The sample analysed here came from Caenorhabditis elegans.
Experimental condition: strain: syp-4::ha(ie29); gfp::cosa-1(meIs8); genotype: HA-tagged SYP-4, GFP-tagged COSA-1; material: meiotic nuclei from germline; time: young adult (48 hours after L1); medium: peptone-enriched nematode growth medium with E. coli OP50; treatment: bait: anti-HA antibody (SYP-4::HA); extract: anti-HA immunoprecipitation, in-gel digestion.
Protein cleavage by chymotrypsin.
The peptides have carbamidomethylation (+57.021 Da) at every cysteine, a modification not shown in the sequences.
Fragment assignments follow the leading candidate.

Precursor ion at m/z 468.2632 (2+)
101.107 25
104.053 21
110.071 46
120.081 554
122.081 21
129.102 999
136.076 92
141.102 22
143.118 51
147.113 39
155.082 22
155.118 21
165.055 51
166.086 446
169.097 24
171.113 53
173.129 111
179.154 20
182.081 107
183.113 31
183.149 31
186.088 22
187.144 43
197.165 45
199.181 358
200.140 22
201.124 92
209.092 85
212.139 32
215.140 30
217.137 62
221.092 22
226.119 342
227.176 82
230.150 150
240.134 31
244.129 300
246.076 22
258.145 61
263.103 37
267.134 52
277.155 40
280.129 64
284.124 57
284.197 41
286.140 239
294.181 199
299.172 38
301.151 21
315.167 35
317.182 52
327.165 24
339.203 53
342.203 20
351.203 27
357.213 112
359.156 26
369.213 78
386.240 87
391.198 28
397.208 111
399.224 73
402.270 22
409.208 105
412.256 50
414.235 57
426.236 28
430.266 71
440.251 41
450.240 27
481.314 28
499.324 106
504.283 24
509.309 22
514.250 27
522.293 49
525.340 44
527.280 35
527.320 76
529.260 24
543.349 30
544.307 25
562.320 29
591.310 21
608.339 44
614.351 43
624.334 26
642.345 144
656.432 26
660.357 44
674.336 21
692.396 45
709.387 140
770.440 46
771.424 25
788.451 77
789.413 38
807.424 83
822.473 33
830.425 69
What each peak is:
  166.09 y1
  294.18 y2
  409.21 y3
  522.29 y4
  692.40 y6
  807.42 y7
  244.13 b2
  301.15 b3
  414.24 b4
  527.32 b5
  642.35 b6
  770.44 b7
  277.16 y2-NH3
  391.20 y3-H2O
  504.28 y4-H2O
  789.41 y7-H2O
  226.12 b2-H2O
  284.12 b3-NH3
  397.21 b4-NH3
  509.31 b5-H2O
  624.33 b6-H2O
  101.11 a1
  386.24 a4
  499.32 a5
  614.35 a6
  284.20 GLL internal
  286.14 DGL internal
  342.20 LLD internal
  357.21 LDK internal
  399.22 DGLL internal
  120.08 F immonium
ID: KDGLLDKF
Reliability: 99%
Competing matches: none close
PTMs: none
Theoretical neutral mass: 934.5124 Da
Precursor mass error: -0.6 ppm
Explained intensity: 45%
Backbone bonds with an ion: 7 of 7
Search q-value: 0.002
Organism: Caenorhabditis elegans
Precursor neutral mass: 934.512 Da
Peptide ends: one end was not made by the enzyme
Stretches of unproven order: none